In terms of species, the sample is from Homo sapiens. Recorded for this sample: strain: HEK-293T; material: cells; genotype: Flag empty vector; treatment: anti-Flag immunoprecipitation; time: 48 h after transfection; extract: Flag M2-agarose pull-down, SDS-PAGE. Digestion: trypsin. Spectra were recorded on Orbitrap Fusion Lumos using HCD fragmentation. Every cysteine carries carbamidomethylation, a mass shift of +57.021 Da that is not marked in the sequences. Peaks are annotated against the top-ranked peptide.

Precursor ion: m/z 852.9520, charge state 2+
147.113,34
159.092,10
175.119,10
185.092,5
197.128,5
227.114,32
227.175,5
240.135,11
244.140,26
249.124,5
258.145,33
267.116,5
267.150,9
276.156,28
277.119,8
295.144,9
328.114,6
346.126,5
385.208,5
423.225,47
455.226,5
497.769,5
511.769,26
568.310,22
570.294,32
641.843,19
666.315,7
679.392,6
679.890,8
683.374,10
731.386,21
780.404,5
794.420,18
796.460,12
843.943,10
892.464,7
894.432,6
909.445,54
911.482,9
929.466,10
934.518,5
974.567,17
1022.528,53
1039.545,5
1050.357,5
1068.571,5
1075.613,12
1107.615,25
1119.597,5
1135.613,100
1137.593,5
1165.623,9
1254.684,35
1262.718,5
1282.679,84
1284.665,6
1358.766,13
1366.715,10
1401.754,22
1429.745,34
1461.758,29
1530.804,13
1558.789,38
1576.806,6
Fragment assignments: 147.113 -> y1, 276.156 -> y2, 423.225 -> y3, 570.294 -> y4, 683.374 -> y5, 796.460 -> y6, 911.482 -> y7, 1461.758 -> y12, 731.386 -> y12^2, 244.140 -> b2, 679.392 -> b6, 794.420 -> b7, 909.445 -> b8, 455.226 -> b8^2, 1022.528 -> b9, 511.769 -> b9^2, 1135.613 -> b10, 568.310 -> b10^2, 1282.679 -> b11, 641.843 -> b11^2, 1429.745 -> b12, 1558.789 -> b13, 258.145 -> y2-H2O, 227.114 -> b2-NH3, 1107.615 -> a10, 1254.684 -> a11, 1401.754 -> a12, 1530.804 -> a13, 843.943 -> precursor-H2O^2, 227.175 -> int LL, 249.124 -> int FE-CO, 267.150 -> int FF-CO, 277.119 -> int FE, 295.144 -> int FF, 666.315 -> int PPLQDD
Call: SRPPLQDDLLFFEK
P(correct): 99%
Formula: C79H121N19O23
Precursor error: +0.7 ppm
Bond coverage: 9 of 13
Taxon: Homo sapiens
Residues the ladder does not order: S1-R2, P3-Q6